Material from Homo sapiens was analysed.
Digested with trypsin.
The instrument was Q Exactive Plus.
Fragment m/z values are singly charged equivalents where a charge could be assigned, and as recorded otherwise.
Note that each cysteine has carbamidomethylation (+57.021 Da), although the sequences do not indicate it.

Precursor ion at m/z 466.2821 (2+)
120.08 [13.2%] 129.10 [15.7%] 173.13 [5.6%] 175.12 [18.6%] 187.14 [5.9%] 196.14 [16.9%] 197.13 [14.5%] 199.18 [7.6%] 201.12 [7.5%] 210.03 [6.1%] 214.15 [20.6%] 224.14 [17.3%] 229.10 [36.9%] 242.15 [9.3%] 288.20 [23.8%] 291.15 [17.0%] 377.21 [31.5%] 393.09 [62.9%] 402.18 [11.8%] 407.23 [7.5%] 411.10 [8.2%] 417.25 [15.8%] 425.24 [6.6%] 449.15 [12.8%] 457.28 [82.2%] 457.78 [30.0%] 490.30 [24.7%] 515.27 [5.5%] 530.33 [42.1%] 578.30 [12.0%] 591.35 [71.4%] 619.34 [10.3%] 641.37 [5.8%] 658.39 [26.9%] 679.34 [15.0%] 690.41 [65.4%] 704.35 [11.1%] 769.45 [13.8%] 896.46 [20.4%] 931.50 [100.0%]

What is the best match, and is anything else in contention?
QLVTITTR
Chance of being right: 99%

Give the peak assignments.
y1 (175.12); a2 (214.15); b2-H2O (224.14); b2 (242.15); y3 (377.21); b4-NH3 (425.24); p-H2O²⁺ (457.28); y4 (490.30); y5 (591.35); y6 (690.41)